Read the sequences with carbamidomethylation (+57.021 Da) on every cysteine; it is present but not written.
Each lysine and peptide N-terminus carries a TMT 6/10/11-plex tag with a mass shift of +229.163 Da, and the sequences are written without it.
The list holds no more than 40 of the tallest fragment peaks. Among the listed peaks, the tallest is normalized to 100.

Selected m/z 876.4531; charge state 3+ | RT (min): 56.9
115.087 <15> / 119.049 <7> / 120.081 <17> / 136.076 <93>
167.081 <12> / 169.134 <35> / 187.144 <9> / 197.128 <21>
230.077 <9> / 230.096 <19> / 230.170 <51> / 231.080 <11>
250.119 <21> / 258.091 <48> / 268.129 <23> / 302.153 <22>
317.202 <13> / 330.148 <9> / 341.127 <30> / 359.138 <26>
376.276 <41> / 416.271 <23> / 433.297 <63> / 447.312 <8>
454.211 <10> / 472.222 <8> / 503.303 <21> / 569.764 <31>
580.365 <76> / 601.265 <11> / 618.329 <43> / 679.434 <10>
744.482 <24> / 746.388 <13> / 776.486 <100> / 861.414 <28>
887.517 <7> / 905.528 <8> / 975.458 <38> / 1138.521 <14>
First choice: SVSDQDNYIPCTLEPVFGK
Confidence: 0.99
Modifications: only the fixed ones; Chemical formula: C111[13C]8H185N25[15N]2O37S; Mass error: +0.8 ppm; Intensity explained: 81%; Protein: Dysferlin (Dysf, Q9ESD7)
Assigned peaks:
376.276,y1
433.297,y2
580.365,y3
679.434,y4
776.486,y5
905.528,y6
317.202,b1
416.271,b2
503.303,b3
618.329,b4
746.388,b5
861.414,b6
975.458,b7
1138.521,b8
887.517,y6-H2O
169.134,internal PV-CO
197.128,internal PV
230.077,internal DN
230.096,internal PC-CO
258.091,internal PC
341.127,internal PCT-H2O
359.138,internal PCT
472.222,internal IPCT
601.265,internal PCTLE
120.081,F immonium
136.076,Y immonium
230.170,cleaved tag

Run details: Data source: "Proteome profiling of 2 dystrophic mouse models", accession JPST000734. Sample origin: Mus musculus. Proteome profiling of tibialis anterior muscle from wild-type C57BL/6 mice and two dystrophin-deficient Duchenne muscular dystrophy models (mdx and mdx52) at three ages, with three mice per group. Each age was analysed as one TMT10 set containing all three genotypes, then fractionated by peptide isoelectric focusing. The sample: strain: C57BL/6 background; material: tibialis anterior muscle; health: mixed: healthy and Duchenne muscular dystrophy models; time: 16 weeks of age; multiplexed genotypes: wild type, mdx, mdx52 (3 mice each); fraction: IEF fraction 17. Digest: trypsin. The fragmentation method was HCD, and the measurements were made on Q Exactive.